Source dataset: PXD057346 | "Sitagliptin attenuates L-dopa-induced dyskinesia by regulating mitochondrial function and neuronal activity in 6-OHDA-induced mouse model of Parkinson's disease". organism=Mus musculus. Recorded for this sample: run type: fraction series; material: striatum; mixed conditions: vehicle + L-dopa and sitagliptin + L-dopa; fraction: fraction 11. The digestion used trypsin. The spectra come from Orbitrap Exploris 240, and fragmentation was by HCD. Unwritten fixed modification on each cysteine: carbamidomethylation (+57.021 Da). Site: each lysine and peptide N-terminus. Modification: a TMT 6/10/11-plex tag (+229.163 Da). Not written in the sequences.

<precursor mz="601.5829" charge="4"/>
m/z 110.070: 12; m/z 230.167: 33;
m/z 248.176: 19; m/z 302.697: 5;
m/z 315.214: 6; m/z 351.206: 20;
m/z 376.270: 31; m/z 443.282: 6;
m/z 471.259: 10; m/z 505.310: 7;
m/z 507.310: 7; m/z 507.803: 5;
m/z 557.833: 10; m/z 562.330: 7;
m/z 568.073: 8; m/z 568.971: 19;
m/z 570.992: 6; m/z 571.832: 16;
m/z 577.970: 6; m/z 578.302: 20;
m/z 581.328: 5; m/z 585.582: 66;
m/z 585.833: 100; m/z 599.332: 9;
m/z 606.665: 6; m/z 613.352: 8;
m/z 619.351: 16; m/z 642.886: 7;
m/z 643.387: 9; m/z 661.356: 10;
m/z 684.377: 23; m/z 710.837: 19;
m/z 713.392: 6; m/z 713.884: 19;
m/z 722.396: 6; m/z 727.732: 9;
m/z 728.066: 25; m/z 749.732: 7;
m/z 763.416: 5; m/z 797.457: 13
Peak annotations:
376.270,y1+ +K
505.310,y2+ +E
351.206,b4++
507.803,b7++ +LVT
571.832,b8++ +Q
713.392,y4-H2O+
684.377,b4-NH3+
797.457,b5-NH3+
585.582,parent-CH4SO++++
230.167,whole tag
585.833,parent-CH4SO++++ isotope
First choice: SIRDLVTQM[+15.9949]INREPEK
Reliability: 0.90
PTMs: oxidation on M9
Elemental formula: C97[13C]8H181N27[15N]2O32S
Bond coverage: 5 of 15
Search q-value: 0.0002
Protein: Phosphoinositide 3-kinase regulatory subunit 4 (Pik3r4, Q8VD65)
Residues: 285-300
Order not fixed by the main ion series: S1-D4, L5-T7, M9-P14